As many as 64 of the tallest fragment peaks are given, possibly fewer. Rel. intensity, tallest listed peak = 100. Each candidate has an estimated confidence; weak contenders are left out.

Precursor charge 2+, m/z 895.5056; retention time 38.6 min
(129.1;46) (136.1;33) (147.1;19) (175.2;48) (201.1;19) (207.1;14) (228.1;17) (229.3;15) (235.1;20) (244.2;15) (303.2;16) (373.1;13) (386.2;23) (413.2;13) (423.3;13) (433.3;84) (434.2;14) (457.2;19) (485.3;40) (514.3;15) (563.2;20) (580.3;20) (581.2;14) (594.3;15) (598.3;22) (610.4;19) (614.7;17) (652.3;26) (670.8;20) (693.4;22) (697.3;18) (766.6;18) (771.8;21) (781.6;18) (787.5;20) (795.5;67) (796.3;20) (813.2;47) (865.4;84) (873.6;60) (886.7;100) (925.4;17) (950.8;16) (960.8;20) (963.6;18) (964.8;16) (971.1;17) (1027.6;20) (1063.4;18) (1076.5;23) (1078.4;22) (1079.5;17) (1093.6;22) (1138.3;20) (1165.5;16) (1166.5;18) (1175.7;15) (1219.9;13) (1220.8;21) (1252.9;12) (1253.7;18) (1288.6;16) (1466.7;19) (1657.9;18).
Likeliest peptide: AEGQVLVLDGRGHLLGR
Chance of being right: 99%
PTMs: none
Chemical formula: C77H132N26O23
Theoretical neutral mass: 1788.9959 Da
Share of listed intensity explained: 43%
Protein: Large ribosomal subunit protein uL13 (Rpl13a, P19253)
Position in protein: 2-18
Organism: Mus musculus
Measured neutral mass: 1788.997 Da
Interpreted peaks:
m/z 175.2: y1
m/z 201.1: b2
m/z 386.2: b4
m/z 433.3: y8^2+
m/z 457.2: a5
m/z 485.3: b5
m/z 580.3: b6-H2O
m/z 598.3: b6
m/z 652.3: y6
m/z 697.3: b7
m/z 795.5: y15^2+
m/z 865.4: y8
m/z 886.7: precursor-H2O^2+
m/z 925.4: b9
m/z 963.6: y9-NH3
m/z 1076.5: y10-NH3
m/z 1093.6: y10
m/z 1175.7: y11-NH3
m/z 1288.6: y12-NH3

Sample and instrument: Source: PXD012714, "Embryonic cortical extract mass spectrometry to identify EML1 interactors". Biological source: Mus musculus. The sample: strain: Swiss; material: embryonic cerebral cortex lysate; time: embryonic day 13.5; extract: Strep-Tactin pull-down, on-bead tryptic digest. Digestion was done with trypsin. Run on Orbitrap Fusion, fragmented with HCD. MS2 resolution: low (0.5 m/z tolerance).